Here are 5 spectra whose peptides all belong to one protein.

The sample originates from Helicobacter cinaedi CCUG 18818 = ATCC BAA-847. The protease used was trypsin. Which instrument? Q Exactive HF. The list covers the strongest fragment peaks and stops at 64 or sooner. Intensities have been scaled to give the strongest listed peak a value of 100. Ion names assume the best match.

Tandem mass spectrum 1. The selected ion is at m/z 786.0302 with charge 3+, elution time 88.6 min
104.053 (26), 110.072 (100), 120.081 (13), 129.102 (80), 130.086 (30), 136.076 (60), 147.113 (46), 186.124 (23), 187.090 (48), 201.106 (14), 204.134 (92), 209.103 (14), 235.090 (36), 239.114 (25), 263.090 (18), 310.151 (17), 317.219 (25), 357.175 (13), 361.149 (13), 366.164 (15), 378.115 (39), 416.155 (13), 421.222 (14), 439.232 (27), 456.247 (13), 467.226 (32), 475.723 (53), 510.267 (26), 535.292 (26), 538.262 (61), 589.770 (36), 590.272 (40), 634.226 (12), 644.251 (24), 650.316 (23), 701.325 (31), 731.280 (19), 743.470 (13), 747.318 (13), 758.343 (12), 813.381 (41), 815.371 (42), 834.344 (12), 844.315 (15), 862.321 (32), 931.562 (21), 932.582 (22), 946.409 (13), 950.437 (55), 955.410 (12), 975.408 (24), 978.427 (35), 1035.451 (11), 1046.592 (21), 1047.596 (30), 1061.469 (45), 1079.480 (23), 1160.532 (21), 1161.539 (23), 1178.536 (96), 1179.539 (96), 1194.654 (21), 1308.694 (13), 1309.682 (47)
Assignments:
104.05 → M immonium
110.07 → H immonium
129.10 → y1-H2O
130.09 → y1-NH3
136.08 → Y immonium
147.11 → y1
186.12 → y2-H2O
204.13 → y2
209.10 → int HA
239.11 → int TH
310.15 → int THA
317.22 → y3
416.16 → int HYD
439.23 → a4
467.23 → b4
475.72 → y8++
510.27 → a5
535.29 → y5
538.26 → b5
589.77 → b11++
590.27 → b11++ iso1
644.25 → int PMHYD
650.32 → y6
701.33 → b6
731.28 → int PMHYDS
758.34 → b7
813.38 → y7
815.37 → b8
950.44 → y8
978.43 → b9
1061.47 → b10-H2O
1079.48 → b10
1160.53 → b11-H2O
1161.54 → b11-H2O iso1
1178.54 → b11
1179.54 → b11 iso1
Putative IDs:
* LDTHAYGGYTVPMHYDSMIGK [near certain]

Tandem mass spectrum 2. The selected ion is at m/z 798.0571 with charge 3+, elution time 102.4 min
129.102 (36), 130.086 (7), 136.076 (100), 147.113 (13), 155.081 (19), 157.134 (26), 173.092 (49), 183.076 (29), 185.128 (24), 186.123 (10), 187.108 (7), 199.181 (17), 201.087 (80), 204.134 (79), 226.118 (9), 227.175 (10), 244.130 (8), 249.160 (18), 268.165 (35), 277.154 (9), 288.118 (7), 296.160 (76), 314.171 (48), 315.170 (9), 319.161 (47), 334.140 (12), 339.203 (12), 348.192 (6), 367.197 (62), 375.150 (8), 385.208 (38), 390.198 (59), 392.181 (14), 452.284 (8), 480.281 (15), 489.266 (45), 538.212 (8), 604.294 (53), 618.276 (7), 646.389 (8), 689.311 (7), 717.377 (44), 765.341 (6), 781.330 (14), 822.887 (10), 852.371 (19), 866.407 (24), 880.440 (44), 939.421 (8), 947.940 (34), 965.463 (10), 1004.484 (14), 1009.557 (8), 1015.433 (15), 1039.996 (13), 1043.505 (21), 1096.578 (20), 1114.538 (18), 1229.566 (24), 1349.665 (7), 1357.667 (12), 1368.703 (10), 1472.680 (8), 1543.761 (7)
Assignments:
129.10 → y1-H2O
130.09 → y1-NH3
136.08 → Y immonium
147.11 → y1
157.13 → int AI-CO
173.09 → a2
183.08 → b2-H2O
185.13 → int AI
186.12 → y2-H2O
187.11 → y2-NH3
201.09 → b2
204.13 → y2
244.13 → int DK
249.16 → int IY-CO
277.15 → int IY
288.12 → int TAD
296.16 → b3-H2O
314.17 → b3
319.16 → y3
348.19 → int AIY
367.20 → b4-H2O
375.15 → int STAD
385.21 → b4
390.20 → y4
392.18 → int YLD
480.28 → b5-H2O
489.27 → y5
604.29 → y6
717.38 → y7
822.89 → y15++
866.41 → y16++
880.44 → y8
939.42 → y17-NH3++
947.94 → y17++
1004.48 → y18++
1040.00 → y19++
1043.51 → y9
1114.54 → y10
1229.57 → y11
1349.67 → b13
1357.67 → y12
1472.68 → y13
Putative IDs:
* EAIAIYSTADKDAYYLDVADGK [near certain]

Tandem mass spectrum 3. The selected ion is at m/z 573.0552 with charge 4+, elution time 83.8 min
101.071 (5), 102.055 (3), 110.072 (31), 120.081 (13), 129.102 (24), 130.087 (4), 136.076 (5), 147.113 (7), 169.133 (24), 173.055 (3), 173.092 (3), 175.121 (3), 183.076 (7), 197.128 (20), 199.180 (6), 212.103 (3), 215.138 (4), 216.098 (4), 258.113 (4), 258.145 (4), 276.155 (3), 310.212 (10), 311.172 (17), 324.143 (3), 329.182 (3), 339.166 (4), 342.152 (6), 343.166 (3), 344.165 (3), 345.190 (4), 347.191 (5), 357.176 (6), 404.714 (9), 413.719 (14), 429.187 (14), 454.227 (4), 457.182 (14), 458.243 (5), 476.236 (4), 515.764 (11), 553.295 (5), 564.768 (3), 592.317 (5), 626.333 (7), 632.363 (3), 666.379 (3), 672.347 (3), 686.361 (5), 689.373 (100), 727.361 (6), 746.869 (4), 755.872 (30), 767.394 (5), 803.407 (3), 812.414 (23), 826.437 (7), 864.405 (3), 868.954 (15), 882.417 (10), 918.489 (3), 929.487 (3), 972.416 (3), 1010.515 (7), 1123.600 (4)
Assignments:
102.06 → a1
129.10 → y1-H2O
130.09 → y1-NH3
136.08 → Y immonium
147.11 → y1
173.09 → a2
183.08 → b2-H2O
258.15 → y2-H2O
276.16 → y2
310.21 → int PVI
329.18 → y3-H2O
339.17 → b4-H2O
347.19 → y3
357.18 → b4
454.23 → b5
476.24 → y4
553.30 → b6
626.33 → y11++
666.38 → b7
727.36 → y13++
746.87 → y14-H2O++
755.87 → y14++
767.39 → y6
803.41 → y15-H2O++
812.41 → y15++
864.41 → y7-H2O
868.95 → y16++
882.42 → y7
918.49 → y17++
1010.52 → y8
1123.60 → y9
Putative IDs:
* EAGVPVILGSDGALKDYKEAEK [near certain]

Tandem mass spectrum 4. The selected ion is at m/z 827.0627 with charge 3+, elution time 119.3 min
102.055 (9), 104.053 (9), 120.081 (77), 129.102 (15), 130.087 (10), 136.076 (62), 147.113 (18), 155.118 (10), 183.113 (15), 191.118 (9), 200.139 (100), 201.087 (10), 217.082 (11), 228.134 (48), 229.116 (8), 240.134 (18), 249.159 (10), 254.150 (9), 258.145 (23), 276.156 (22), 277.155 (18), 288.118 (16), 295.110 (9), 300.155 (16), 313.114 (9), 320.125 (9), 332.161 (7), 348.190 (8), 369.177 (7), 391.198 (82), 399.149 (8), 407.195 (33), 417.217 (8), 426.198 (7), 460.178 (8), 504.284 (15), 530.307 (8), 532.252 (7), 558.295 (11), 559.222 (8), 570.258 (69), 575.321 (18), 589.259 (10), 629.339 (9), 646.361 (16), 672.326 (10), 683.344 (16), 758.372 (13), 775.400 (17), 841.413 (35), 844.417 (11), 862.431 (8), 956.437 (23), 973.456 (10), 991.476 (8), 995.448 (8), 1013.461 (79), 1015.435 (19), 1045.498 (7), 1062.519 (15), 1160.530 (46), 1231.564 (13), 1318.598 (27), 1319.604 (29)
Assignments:
102.06 → E immonium
104.05 → M immonium
120.08 → F immonium
129.10 → y1-H2O
130.09 → y1-NH3
136.08 → Y immonium
147.11 → y1
200.14 → a2
201.09 → int AE
217.08 → int ES
228.13 → b2
249.16 → int LY-CO
258.15 → y2-H2O
276.16 → y2
277.16 → int LY
288.12 → int AES
295.11 → int YM
300.16 → int EAV
320.13 → int FGD
348.19 → int YLA
391.20 → b3
407.20 → y3
504.28 → b4
558.30 → b5-NH3
570.26 → y4
575.32 → b5
646.36 → b6
683.34 → y5
758.37 → b7-NH3
775.40 → b7
841.41 → y7
844.42 → b8-H2O
862.43 → b8
956.44 → y8
973.46 → b9-H2O
991.48 → b9
995.45 → y9-H2O
1013.46 → y9
1062.52 → b10
1160.53 → y10
1231.56 → y11
1318.60 → y12
1319.60 → y12 iso1
Putative IDs:
* NLYLAAESEAVSAFGDGTIYMEK [near certain]

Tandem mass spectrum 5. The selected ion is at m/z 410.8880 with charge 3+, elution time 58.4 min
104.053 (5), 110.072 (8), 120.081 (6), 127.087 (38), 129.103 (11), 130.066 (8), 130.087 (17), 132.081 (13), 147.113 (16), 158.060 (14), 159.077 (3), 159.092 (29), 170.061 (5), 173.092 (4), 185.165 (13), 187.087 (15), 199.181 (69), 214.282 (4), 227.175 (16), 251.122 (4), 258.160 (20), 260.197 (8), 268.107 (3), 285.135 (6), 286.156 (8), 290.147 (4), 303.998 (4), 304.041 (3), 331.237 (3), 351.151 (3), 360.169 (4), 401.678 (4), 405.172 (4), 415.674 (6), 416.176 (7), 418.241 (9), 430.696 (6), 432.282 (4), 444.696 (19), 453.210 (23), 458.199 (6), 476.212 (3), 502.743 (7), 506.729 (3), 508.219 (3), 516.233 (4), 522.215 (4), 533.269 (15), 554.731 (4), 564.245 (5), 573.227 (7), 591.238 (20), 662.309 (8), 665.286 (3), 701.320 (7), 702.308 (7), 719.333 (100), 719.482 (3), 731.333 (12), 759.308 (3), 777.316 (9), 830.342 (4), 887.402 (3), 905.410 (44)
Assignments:
129.10 → y1-H2O
130.09 → y1-NH3
147.11 → y1
159.09 → W immonium
199.18 → a2
227.18 → b2
258.16 → int VW-CO
286.16 → int VW
360.17 → y6++
418.24 → y3
444.70 → y7-NH3++
453.21 → y7++
458.20 → int GEDR
502.74 → y8++
533.27 → y4
662.31 → y5
701.32 → y6-H2O
702.31 → y6-NH3
719.33 → y6
887.40 → y7-H2O
905.41 → y7
Putative IDs:
* LIVWGEDRDK [near certain]

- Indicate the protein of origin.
  Biotin carboxylase (accC, A0AAI8QHF9).

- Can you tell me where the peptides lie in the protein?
  EAIAIYSTADKDAYYLDVADGK (33-54), EAGVPVILGSDGALKDYKEAEK (131-152), NLYLAAESEAVSAFGDGTIYMEK (185-207), LDTHAYGGYTVPMHYDSMIGK (373-393), LIVWGEDRDK (394-403).

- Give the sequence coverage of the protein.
  covered=98; length=454 residues; coverage=22%